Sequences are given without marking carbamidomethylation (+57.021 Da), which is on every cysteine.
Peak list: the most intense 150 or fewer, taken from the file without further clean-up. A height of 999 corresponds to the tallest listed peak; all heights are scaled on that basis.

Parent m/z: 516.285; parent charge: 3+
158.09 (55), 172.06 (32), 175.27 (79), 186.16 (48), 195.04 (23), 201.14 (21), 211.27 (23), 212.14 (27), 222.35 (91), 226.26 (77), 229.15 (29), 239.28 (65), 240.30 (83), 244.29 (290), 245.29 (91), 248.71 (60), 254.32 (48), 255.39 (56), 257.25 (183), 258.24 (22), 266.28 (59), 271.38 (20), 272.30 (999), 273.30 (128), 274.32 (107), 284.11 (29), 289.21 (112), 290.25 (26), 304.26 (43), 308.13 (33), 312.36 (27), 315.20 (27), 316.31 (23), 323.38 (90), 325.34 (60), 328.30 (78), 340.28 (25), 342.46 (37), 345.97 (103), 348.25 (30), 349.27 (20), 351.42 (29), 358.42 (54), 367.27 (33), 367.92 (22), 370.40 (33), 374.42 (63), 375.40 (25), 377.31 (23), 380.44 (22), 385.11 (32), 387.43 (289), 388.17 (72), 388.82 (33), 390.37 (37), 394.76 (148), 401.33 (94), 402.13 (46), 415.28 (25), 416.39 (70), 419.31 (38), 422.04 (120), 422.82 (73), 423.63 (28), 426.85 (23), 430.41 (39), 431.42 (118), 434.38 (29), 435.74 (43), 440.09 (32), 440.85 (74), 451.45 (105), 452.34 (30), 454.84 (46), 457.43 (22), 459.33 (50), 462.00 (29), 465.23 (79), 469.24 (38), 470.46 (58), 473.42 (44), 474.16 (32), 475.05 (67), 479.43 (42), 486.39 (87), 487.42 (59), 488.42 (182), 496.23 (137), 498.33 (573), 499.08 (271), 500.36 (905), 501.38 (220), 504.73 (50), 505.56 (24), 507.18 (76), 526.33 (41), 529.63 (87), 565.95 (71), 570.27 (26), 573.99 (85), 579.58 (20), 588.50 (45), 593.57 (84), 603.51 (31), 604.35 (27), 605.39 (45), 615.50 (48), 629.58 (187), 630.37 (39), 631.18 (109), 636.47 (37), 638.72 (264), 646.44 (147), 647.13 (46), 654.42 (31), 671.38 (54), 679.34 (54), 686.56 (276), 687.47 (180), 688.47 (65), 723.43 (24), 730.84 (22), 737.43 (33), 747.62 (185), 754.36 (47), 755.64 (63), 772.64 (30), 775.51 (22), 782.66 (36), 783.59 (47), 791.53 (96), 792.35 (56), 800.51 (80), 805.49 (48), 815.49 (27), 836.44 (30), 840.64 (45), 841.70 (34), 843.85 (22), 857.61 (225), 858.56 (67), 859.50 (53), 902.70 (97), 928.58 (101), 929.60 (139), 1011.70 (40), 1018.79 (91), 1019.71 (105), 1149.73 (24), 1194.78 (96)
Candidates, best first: {"KKPPAPAGNGEVEPR": "99%"}
Modified residues: none; Theoretical neutral mass: 1545.8263 Da; Share of listed intensity explained: 35%; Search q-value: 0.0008; Observed mass: 1545.833 Da; Residues the ladder does not order: A5-P6, G10-E11
Interpreted peaks: 272.30 [y2] | 500.36 [y4] | 686.56 [y6] | 638.72 [b13^2] | 857.61 [y8] | 501.38 [y4 isotope] | 629.58 [y5 or b13-H2O^2] | 747.62 [b8] | 257.25 [b2] | 431.42 [b9^2] | 451.45 [b4] | 345.97 [b7^2] | 928.58 [y9] | 401.33 [y3] | 573.99 [b12^2] | 240.30 [b2-NH3] | 800.51 [y7] | 175.27 [y1] | 858.56 [y8 isotope] | 452.34 [b4 isotope]

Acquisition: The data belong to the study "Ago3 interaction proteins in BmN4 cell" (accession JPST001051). The sample analysed here came from Bombyx mori. Conditions of this sample: strain: BmN4; material: cell lysate; extract: anti-Ago3 immunoprecipitate. The protein sample was treated with trypsin for digestion. Instrument used: LTQ Orbitrap Velos. Fragmentation used: CID. The fragment scans are low resolution (about ±0.5 m/z).